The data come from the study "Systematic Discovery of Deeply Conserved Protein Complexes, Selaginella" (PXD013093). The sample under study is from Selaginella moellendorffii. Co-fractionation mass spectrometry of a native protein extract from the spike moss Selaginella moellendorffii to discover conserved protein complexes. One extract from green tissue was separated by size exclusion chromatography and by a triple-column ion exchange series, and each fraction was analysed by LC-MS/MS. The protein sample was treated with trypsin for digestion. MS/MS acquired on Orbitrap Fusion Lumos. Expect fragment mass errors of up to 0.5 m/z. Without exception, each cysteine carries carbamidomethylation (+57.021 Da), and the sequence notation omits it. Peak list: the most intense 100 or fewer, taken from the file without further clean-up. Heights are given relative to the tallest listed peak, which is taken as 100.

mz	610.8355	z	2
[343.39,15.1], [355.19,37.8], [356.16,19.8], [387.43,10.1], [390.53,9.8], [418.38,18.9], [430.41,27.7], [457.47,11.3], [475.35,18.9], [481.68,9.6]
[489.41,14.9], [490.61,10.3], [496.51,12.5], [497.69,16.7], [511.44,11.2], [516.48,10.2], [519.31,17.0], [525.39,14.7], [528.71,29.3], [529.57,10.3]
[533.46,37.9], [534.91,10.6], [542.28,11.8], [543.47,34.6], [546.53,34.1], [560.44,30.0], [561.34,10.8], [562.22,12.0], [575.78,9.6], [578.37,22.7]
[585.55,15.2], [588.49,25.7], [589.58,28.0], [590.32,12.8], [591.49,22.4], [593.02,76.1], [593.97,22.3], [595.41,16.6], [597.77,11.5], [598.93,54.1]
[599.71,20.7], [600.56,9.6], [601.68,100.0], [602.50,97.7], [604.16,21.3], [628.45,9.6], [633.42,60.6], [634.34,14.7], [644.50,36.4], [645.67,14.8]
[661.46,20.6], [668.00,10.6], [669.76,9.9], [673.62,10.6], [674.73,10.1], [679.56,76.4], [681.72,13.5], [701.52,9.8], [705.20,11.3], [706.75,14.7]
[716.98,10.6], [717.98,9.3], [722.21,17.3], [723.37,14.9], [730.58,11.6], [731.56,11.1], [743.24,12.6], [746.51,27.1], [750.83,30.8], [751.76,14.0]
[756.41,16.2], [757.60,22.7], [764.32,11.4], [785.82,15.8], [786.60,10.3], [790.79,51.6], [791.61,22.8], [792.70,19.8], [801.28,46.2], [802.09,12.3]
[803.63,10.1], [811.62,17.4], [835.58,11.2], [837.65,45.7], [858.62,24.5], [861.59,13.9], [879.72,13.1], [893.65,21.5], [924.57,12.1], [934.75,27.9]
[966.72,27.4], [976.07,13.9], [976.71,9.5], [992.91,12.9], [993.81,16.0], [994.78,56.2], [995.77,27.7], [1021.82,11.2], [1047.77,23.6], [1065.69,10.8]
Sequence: LITFLSQGDAR
Conf.: very high
Modifications: none; Formula: C54H89N15O17; Calculated monoisotopic mass: 1219.6561 Da; Precursor mass error: +0.3 ppm; Intensity explained: 19%; Cleavages seen: 6 of 10; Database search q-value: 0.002; Neutral mass: 1219.656 Da; Residues the ladder does not order: G8-R11
Ions assigned: y4 = 418.38 | b4-H2O = 457.47 | b4 = 475.35 | y5 = 546.53 | b5 = 588.49 | precursor-H2O(2+) = 601.68 | y6 = 633.42 | y6 13C = 634.34 | y7 = 746.51 | b7 = 803.63 | y8 = 893.65 | y9 = 994.78 | y9 13C = 995.77